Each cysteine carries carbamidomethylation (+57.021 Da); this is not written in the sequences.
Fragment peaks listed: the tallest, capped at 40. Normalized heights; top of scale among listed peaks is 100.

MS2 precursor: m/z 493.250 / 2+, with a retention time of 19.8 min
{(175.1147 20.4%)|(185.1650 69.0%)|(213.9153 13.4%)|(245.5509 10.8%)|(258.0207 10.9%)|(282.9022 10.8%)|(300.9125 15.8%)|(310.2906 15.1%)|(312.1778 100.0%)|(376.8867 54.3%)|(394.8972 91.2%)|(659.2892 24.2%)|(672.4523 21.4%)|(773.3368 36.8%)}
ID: IVNMTDHR
Confidence in the match: strong, 90%
Monoisotopic mass: 984.4811 Da
Bonds covered: 3 of 7
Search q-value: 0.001
Neutral mass: 984.485 Da
Residues whose order the peaks leave open: I1-V2, M4-D6, H7-R8
What each peak is: y2 +HR at 312.1778, y5 +MTD at 659.2892, y6 +N at 773.3368, a2 at 185.1650

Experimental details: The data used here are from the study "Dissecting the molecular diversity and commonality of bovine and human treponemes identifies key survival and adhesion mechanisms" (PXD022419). The proteins underwent trypsin digestion. The instrument was Q Exactive.